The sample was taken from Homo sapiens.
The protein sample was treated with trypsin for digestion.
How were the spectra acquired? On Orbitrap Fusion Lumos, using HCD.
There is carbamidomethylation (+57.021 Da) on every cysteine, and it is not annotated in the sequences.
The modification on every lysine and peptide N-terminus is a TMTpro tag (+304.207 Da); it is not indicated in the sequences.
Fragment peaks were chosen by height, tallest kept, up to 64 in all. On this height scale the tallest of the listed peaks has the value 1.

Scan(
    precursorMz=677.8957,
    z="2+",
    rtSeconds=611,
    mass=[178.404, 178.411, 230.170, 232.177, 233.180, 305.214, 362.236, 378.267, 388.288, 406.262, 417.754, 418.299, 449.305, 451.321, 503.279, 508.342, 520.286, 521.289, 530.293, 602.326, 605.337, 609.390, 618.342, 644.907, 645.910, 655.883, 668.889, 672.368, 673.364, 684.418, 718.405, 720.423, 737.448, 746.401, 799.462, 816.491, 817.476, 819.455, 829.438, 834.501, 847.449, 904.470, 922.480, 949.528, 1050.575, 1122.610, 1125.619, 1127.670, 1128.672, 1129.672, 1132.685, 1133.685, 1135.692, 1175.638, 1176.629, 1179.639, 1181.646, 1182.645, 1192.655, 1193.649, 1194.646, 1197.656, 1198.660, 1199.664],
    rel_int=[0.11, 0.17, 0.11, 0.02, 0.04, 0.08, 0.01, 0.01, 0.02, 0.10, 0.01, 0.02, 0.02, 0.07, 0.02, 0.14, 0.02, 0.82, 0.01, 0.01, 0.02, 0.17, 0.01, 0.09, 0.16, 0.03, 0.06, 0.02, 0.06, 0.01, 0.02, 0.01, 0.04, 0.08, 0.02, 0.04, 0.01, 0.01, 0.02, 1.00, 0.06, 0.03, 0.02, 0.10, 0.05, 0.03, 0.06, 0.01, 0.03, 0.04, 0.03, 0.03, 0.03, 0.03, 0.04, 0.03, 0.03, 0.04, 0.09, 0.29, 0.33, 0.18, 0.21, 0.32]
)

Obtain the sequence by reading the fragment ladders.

The precursor sits at m/z 677.8957 with charge 2+, so the neutral mass is 1353.777 Da.

y series, C-terminal residue first, counted from water plus a proton (19.018):
y1 451.321: +432.303 = K(+304.21)
y2 508.342: +57.021 = G
y3 609.390: +101.048 = T
y4 737.448: +128.058 = Q
y5 834.501: +97.053 = P
y6 949.528: +115.027 = D
Step from the final y ion to the whole peptide (MH+): 405.26 = T with the terminal +304.21

b series, N-terminal end first, starting from the mass of a proton (1.007):
b1 406.262: +405.255 = T with the terminal +304.21
b2 521.289: +115.027 = D
b3 618.342: +97.053 = P
b4 746.401: +128.059 = Q
b5 847.449: +101.048 = T
b6 904.470: +57.021 = G
End of the b ladder to MH+ - H2O: 432.30 = K(+304.21)

Peptide match TDPQTGK; calc. mass 1353.775 Da.

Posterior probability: 99%
Assignments: 305.21 -> cleaved tag | 378.27 -> a1 | 406.26 -> b1 | 417.75 -> y5 2+ | 451.32 -> y1 | 503.28 -> b2-H2O | 508.34 -> y2 | 521.29 -> b2 | 609.39 -> y3 | 618.34 -> b3 | 668.89 -> prec-H2O 2+ | 718.41 -> a4 | 720.42 -> y4-NH3 | 737.45 -> y4 | 746.40 -> b4 | 816.49 -> y5-H2O | 817.48 -> y5-NH3 | 819.46 -> a5 | 829.44 -> b5-H2O | 834.50 -> y5 | 847.45 -> b5 | 904.47 -> b6 | 949.53 -> y6